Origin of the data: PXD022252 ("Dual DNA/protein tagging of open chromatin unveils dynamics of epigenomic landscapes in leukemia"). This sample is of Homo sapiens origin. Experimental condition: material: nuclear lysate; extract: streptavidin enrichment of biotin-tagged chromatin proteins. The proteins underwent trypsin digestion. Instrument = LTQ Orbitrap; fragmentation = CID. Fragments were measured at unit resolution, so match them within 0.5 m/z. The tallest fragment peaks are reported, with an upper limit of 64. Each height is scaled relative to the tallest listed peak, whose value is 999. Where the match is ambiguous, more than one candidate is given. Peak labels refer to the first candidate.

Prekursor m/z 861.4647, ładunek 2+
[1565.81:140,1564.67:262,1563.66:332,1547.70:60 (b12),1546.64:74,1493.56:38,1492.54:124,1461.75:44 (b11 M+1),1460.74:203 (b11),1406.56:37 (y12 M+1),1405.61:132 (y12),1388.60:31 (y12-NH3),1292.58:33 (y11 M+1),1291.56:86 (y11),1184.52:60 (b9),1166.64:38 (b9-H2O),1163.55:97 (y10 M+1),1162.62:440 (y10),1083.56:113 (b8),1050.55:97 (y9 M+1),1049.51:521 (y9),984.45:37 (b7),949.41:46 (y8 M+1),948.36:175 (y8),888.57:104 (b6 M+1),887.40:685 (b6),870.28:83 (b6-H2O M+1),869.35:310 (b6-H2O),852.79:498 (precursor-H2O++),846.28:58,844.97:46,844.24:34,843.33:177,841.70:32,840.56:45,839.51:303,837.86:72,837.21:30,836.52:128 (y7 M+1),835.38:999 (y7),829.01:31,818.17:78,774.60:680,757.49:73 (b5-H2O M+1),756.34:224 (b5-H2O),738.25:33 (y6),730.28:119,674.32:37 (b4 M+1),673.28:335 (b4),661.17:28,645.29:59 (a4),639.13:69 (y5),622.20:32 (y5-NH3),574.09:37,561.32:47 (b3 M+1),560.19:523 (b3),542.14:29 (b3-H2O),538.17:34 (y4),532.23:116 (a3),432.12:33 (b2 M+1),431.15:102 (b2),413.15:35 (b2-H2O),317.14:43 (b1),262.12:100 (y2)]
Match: (+229.16)-SNEITIPVTFESR (99%)
Calculated monoisotopic mass: 1720.9199 Da
Matched intensity: 72%
Cleavages seen: 11 of 12
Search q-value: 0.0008
Neutral mass: 1720.915 Da
Specificity: one end was not made by the enzyme
Order not shown by the fragments: F10-E11